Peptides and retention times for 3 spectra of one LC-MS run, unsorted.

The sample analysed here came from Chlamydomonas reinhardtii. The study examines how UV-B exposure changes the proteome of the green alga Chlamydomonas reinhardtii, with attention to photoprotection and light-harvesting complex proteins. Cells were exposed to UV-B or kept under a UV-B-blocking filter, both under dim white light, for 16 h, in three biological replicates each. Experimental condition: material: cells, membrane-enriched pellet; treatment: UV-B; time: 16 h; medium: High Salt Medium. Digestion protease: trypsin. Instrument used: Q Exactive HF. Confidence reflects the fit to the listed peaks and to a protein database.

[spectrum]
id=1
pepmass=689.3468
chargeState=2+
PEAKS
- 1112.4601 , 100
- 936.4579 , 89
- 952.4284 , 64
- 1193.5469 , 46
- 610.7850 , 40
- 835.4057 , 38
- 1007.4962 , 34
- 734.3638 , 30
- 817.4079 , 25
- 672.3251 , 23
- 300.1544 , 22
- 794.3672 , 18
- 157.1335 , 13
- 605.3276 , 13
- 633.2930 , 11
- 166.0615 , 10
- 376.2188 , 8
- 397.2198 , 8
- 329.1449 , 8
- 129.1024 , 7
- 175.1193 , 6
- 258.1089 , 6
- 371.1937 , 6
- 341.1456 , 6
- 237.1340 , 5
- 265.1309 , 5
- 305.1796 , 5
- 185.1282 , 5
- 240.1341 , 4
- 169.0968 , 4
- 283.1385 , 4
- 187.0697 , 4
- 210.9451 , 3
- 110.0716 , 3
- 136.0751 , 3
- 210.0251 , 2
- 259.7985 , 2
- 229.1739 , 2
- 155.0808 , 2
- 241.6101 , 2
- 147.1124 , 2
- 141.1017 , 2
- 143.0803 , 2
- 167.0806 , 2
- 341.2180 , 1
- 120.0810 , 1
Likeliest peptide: AIDAATTEASAAASK (confident, 99%)
Peak annotations: y1 +K at 147.11 | y3 +AS at 305.18 | y4 +A at 376.22 | y7 +ASA at 605.33 | y8 +E at 734.36 | y9 +T at 835.41 | y10 +T at 936.46 | y11 +A at 1007.50 | y13 +DA at 1193.55 | b2 +AI at 185.13 | b3 +D at 300.15 | b4 +A at 371.19 | y1-H2O at 129.10 | y9-H2O at 817.41 | a2 at 157.13 | AA internal at 143.08 | DA internal at 187.07 | DAA internal at 258.11
Recorded at 12.9 min

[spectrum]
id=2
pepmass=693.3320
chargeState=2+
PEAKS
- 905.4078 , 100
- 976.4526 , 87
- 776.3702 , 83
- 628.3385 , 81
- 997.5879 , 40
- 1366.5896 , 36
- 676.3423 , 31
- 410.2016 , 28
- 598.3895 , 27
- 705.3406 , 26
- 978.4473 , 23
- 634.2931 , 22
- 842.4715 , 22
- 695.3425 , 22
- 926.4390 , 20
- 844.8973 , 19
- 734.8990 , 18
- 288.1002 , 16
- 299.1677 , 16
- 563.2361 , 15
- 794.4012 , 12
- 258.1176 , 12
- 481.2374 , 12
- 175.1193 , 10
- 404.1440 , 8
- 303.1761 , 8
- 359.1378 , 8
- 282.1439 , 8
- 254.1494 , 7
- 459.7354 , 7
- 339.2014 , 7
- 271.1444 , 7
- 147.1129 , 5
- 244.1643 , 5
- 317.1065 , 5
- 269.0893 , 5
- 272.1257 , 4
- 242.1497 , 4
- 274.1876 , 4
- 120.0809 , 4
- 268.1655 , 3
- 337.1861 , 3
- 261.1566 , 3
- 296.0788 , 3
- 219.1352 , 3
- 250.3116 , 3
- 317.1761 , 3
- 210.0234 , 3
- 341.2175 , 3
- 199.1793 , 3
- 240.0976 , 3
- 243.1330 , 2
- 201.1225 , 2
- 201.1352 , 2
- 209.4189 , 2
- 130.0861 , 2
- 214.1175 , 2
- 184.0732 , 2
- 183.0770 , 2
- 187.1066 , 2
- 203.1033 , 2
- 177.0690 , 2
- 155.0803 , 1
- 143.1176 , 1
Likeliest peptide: (pyro)-QGLQAEAAAEMQR (fairly confident, 90%)
Peak annotations: y1 +R at 175.12 | y2 +Q at 303.18 | y5 +AEM at 634.29 | y6 +A at 705.34 | y7 +A at 776.37 | y8 +E at 905.41 | y9 +A at 976.45 | b3 +(pyro)-QGL at 282.14 | b4 +Q at 410.20 | b5 +A at 481.24 | a3 at 254.15 | AAA internal at 214.12 | LQ internal at 242.15 | GLQ internal at 299.17
Recorded at 33.7 min

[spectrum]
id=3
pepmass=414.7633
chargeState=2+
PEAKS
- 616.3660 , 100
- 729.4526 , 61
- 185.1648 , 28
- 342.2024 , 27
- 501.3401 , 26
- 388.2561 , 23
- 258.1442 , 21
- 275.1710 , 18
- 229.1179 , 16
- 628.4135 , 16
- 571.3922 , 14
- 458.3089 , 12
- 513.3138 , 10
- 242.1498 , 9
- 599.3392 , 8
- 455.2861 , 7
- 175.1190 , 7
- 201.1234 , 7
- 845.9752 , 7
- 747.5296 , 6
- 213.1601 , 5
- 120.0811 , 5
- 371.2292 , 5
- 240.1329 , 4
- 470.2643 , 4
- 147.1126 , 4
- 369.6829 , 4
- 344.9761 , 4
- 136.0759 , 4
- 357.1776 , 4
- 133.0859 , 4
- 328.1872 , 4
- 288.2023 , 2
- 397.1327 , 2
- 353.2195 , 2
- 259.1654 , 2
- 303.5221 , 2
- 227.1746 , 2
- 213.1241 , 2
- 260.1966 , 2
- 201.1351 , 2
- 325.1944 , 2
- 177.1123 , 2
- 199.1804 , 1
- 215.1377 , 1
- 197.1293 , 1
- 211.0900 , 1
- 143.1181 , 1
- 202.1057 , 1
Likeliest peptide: VLDILQK (confident, 98%)
Peak annotations: y1 +K at 147.11 | y2 +Q at 275.17 | y3 +L at 388.26 | y4 +I at 501.34 | y5 +D at 616.37 | y6 +L at 729.45 | b2 +VL at 213.16 | b3 +D at 328.19 | y2-NH3 at 258.14 | y3-NH3 at 371.23 | y5-NH3 at 599.34 | a2 at 185.16 | IL-CO internal at 199.18 | LD-CO internal at 201.12 | IL internal at 227.17 | LD internal at 229.12 | LQ internal at 242.15 | LDI internal at 342.20 | LDIL internal at 455.29 | DILQ internal at 470.26
Recorded at 28.1 min